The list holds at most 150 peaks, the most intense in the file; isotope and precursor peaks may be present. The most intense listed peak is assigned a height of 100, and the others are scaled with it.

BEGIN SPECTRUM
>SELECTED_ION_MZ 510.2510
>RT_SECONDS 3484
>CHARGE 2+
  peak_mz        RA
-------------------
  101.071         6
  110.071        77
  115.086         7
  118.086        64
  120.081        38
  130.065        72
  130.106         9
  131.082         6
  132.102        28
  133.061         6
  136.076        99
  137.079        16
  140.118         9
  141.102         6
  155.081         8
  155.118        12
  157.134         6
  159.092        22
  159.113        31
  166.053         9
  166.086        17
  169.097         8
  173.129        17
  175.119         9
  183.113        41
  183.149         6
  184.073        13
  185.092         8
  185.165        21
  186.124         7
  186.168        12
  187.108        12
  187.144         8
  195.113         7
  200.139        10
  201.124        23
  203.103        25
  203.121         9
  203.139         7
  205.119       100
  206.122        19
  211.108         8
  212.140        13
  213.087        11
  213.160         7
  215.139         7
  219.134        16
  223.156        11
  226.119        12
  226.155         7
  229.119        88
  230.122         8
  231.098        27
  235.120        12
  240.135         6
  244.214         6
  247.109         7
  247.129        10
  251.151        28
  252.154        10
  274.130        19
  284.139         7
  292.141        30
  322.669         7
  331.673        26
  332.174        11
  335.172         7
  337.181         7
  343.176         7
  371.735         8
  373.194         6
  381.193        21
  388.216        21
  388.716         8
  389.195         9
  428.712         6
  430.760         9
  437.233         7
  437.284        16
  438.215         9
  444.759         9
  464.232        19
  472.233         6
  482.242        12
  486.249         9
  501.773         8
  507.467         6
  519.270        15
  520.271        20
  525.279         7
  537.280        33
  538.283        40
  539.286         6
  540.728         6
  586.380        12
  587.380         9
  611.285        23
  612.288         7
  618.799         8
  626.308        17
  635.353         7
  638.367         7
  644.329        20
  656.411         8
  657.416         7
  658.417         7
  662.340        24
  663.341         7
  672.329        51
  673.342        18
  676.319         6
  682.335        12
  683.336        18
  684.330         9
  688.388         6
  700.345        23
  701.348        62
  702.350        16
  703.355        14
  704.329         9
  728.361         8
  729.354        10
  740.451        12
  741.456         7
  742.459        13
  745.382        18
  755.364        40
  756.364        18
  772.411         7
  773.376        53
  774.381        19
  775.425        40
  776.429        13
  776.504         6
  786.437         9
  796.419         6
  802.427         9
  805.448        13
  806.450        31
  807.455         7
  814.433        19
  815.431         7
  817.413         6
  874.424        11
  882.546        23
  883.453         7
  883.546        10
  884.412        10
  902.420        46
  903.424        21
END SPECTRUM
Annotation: 118.086 -> y1 +V | 247.129 -> y2 +E | 728.361 -> y6 | 155.081 -> b2 +GP | 292.141 -> b3 +H | 389.195 -> b4 +P | 486.249 -> b5 +P | 672.329 -> b6 +W | 773.376 -> b7 +T | 902.420 -> b8 +E | 229.119 -> y2-H2O | 274.130 -> b3-H2O | 755.364 -> b7-H2O | 884.412 -> b8-H2O | 644.329 -> a6 | 745.382 -> a7 | 874.424 -> a8 | 332.174 -> PHP internal | 381.193 -> PPW internal | 482.242 -> PPWT internal | 611.285 -> PPWTE internal | 110.071 -> imm H | 159.092 -> imm W | 230.122 -> y2-H2O M+1 | 612.288 -> PPWTE internal M+1 | 756.364 -> b7-H2O M+1 | 774.381 -> b7 M+1 | 903.424 -> b8 M+1
Top hit: GPHPPWTEV, 99%
Modified residues: none
Formula: C48H66N12O13
Calculated mass: 1018.4872 Da
Precursor mass error: +0.2 ppm
Share of listed intensity explained: 29%
Backbone bonds with an ion: 7 of 8
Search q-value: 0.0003
Source protein: Protein FAM193B (FAM193B, Q96PV7)
Position in protein: 642-650
Protein's organism: Homo sapiens
Measured neutral mass: 1018.487 Da
Residues whose order the peaks leave open: G1-P2

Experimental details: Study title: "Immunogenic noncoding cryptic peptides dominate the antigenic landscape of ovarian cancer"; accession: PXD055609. Sampled organism(s): Homo sapiens. Sample details: clinical group: metastatic ovarian cancer; extract: HLA class I immunopeptidome. The analysis was done without digesting the sample with a protease. MS2 spectra: HCD, acquired on Orbitrap Eclipse.